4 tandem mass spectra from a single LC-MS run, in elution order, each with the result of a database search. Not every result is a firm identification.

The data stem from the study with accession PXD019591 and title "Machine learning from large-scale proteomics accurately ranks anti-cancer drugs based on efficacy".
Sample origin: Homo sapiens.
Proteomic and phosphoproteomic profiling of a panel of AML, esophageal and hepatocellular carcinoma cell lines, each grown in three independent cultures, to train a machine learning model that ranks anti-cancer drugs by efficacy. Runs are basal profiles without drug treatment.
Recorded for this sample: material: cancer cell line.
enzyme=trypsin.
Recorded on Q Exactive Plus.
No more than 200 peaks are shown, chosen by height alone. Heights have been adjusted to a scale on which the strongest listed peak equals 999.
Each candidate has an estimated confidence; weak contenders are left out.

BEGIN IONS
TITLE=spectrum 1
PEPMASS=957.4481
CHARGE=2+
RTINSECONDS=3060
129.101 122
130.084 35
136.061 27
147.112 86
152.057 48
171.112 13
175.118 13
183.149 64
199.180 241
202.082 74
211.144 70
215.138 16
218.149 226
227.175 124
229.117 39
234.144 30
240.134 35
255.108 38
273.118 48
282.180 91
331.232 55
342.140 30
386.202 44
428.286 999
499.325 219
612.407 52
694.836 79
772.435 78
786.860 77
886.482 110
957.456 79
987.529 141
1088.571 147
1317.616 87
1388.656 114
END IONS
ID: IISNAS[+79.9663]C[+57.0215]TTNC[+57.0215]LAPLAK (98%)
Molecular formula: C76H133N22O29PS2 | Source protein: Glyceraldehyde-3-phosphate dehydrogenase (GAPDH, P04406) | Position in protein: 146-162
Fragment matches: 129.101 y1-H2O, 130.084 y1-NH3, 147.112 y1, 183.149 internal PL-CO, 199.180 a2, 202.082 internal SN, 211.144 internal PL, 218.149 y2, 227.175 b2, 255.108 internal SNA-H2O, 273.118 internal SNA, 282.180 internal LAP, 331.232 y3, 386.202 internal ISNA, 428.286 y4, 499.325 y5, 612.407 y6, 694.836 y13-H3PO4(2+), 772.435 y7, 886.482 y8, 987.529 y9, 1088.571 y10, 1317.616 y12-H3PO4, 1388.656 y13-H3PO4

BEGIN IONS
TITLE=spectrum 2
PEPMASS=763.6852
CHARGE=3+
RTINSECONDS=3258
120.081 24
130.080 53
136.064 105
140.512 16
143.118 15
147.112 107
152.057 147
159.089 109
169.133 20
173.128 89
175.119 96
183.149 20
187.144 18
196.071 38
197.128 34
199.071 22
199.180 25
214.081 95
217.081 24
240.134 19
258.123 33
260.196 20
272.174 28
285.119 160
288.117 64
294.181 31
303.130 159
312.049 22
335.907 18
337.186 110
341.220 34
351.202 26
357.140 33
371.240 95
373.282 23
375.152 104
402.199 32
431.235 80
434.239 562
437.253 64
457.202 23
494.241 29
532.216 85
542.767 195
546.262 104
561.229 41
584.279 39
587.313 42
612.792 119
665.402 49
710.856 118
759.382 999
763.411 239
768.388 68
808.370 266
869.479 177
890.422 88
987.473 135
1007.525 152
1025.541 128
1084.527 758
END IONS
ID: ISSEAWPPVGT[+79.9663]PPSSESEPVR (99%)
Molecular formula: C97H150N25O37P | Source protein: Hematopoietic lineage cell-specific protein (HCLS1, P14317) | Position in protein: 298-318
Fragment matches: 159.089 W immonium, 169.133 internal PV-CO, 173.128 a2, 175.119 y1, 197.128 internal PV, 199.071 internal SE-H2O, 217.081 internal SE, 258.123 internal AW, 288.117 internal SEA, 294.181 internal PPV, 351.202 internal PPVG, 371.240 y3, 375.152 internal SSEA, 402.199 y7(2+), 494.241 y9(2+), 532.216 internal PPVGT[+79.9663], 542.767 y10(2+), 587.313 y5, 612.792 y12-H3PO4(2+), 710.856 y14-H3PO4(2+), 759.382 y15-H3PO4(2+), 808.370 y15(2+), 890.422 y8, 987.473 y9, 1084.527 y10

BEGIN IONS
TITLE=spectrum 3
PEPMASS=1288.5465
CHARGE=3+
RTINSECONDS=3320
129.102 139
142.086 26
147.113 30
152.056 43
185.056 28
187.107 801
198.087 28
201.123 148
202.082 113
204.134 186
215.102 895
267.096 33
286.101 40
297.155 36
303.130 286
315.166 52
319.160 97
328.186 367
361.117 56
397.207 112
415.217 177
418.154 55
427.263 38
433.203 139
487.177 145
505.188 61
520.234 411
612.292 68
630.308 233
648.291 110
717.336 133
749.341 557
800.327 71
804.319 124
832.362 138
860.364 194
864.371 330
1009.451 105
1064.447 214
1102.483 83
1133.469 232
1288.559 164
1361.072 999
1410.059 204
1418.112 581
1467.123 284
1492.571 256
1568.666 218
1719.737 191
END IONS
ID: DVISNTSDVIGTC[+57.0215]EAADVAQKVDEDS[+79.9663]AEDTQSNDGK (99%)
Molecular formula: C150H244N43O72PS | Source protein: STE20-like serine/threonine-protein kinase (SLK, Q9H2G2) | Position in protein: 540-575
Fragment matches: 129.102 y1-H2O, 147.113 y1, 187.107 a2, 201.123 internal IS, 202.082 internal SN, 204.134 y2, 215.102 b2, 297.155 internal ISN-H2O, 303.130 internal SNT, 315.166 internal ISN, 319.160 y3, 328.186 b3, 361.117 internal C[+57.0215]EA, 397.207 b4-H2O, 415.217 b4, 418.154 internal NTSD, 427.263 internal VAQK, 433.203 y4, 520.234 y5, 612.292 b6-H2O, 630.308 b6, 648.291 y6, 717.336 b7, 749.341 y7, 832.362 b8, 860.364 y16-H3PO4(2+), 864.371 y8, 1009.451 y19-H3PO4(2+), 1064.447 y10, 1102.483 y21-H3PO4(2+), 1133.469 y11-H3PO4, 1418.112 y27-H3PO4(2+), 1492.571 y14-H3PO4, 1568.666 y30-H3PO4(2+), 1719.737 y16-H3PO4

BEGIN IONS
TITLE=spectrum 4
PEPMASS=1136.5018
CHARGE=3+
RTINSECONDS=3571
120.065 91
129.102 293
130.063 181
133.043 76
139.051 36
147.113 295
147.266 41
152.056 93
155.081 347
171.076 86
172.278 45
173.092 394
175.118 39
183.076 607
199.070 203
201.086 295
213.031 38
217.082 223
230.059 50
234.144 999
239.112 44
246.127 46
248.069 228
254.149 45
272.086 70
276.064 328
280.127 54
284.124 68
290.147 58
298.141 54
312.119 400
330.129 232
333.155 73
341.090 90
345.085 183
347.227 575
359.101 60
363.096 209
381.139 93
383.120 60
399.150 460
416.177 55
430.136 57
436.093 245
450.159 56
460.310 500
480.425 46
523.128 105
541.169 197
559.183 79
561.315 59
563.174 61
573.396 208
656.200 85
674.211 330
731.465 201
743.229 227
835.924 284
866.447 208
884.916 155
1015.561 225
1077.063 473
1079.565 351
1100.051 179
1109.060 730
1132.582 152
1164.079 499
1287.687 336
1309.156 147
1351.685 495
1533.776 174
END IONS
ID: EAESC[+57.0215]DC[+57.0215]LQGFQLTHS[+79.9663]LGGGTGSGM[+15.9949]GTLLISK (60%); EAESC[+57.0215]DC[+57.0215]LQGFQLTHS[+79.9663]LGGGTGSGM[+15.9949]GTLLLSK (30%)
Fragment matches for the first candidate: 129.102 y1-H2O, 133.043 C(cam) immonium, 147.113 y1, 173.092 a2, 183.076 b2-H2O, 199.070 internal ES-H2O, 201.086 b2, 217.082 internal ES, 230.059 internal SC[+57.0215]-H2O, 234.144 y2, 239.112 internal TH, 248.069 internal SC[+57.0215], 276.064 internal C[+57.0215]D, 312.119 b3-H2O, 330.129 b3, 333.155 internal QGF, 345.085 internal SC[+57.0215]D-H2O, 347.227 y3, 363.096 internal SC[+57.0215]D, 399.150 b4-H2O, 436.093 internal C[+57.0215]DC[+57.0215], 460.310 y4, 523.128 internal SC[+57.0215]DC[+57.0215], 559.183 b5-H2O, 573.396 y5, 674.211 b6-H2O, 731.465 y7, 835.924 y18-H3PO4(2+), 884.916 y18(2+), 1079.565 y11, 1109.060 y23-H3PO4(2+), 1287.687 y15-CH4SO, 1351.685 y15